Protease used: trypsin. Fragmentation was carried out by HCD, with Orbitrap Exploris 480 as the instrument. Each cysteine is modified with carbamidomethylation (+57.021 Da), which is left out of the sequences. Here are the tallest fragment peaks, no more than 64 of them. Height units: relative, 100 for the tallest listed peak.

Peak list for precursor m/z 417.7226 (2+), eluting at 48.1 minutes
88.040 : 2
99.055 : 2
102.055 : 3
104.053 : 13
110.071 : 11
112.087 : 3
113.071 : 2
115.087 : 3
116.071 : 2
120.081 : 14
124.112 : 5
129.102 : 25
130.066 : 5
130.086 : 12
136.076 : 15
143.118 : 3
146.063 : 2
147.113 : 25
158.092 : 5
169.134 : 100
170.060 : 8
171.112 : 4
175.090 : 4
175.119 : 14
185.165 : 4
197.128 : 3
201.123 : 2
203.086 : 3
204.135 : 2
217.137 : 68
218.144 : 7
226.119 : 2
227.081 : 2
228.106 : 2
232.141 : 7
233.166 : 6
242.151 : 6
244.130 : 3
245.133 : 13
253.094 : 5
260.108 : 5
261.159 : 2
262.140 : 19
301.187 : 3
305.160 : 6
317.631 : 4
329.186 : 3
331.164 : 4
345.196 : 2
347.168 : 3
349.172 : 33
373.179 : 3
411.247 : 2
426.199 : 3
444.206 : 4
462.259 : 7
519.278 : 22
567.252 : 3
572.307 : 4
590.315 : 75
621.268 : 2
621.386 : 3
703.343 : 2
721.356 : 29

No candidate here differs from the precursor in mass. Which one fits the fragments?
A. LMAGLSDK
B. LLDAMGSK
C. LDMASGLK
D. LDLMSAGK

Choose A, LMAGLSDK.

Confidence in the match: 99%
Assigned peaks: 147.11 (y1+); 262.14 (y2+); 349.17 (y3+); 462.26 (y4+); 519.28 (y5+); 590.32 (y6+); 721.36 (y7+); 245.13 (b2+); 129.10 (y1-H2O+); 130.09 (y1-NH3+); 244.13 (y2-H2O+); 331.16 (y3-H2O+); 572.31 (y6-H2O+); 703.34 (y7-H2O+); 217.14 (a2+); 143.12 (GL-CO internal); 171.11 (GL internal); 175.09 (MA-CO internal); 201.12 (LS internal); 203.09 (MA internal); 242.15 (AGL internal); 260.11 (MAG internal); 88.04 (imm(D)); 104.05 (imm(M))